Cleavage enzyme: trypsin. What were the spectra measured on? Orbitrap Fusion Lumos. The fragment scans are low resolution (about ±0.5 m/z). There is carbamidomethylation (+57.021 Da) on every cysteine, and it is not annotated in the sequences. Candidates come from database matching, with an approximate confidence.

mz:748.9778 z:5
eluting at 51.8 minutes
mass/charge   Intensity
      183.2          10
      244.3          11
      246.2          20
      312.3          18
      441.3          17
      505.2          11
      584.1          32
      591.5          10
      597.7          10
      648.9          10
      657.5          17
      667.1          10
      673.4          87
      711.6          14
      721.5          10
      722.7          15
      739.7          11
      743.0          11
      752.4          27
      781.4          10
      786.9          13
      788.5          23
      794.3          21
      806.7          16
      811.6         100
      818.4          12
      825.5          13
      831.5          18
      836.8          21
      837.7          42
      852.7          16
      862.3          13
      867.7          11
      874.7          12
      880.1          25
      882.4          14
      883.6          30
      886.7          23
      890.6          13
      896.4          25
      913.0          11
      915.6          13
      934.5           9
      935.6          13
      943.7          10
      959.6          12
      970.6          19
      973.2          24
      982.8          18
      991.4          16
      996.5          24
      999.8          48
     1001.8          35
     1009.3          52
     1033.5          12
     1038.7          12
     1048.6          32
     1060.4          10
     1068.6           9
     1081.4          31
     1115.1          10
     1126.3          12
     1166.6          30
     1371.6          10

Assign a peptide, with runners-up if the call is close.
TSPITPPMDYEEESFPESKLPAKPVSPEPKADVK
Match confidence: firm
Could also be: none close

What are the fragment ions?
{"246.2": "y2", "584.1": "y11^2+", "657.5": "y6", "673.4": "y19^3+", "794.3": "y22^3+", "825.5": "b8", "852.7": "y16^2+", "883.6": "y8", "896.4": "y17^2+", "970.6": "y9", "973.2": "y26^3+", "1009.3": "y19^2+", "1081.4": "y29^3+", "1115.1": "y30^3+", "1126.3": "y21^2+", "1166.6": "y11"}

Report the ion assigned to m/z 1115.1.
Identity of m/z 1115.1: y30^3+ - the last 30 residues (TPPMDYEEESFPESKLPAKPVSPEPKADVK), charge 3+.

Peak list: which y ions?
y2, y6, y8, y9, y11, y16, y17, y19, y21, y22, y26, y29 and y30.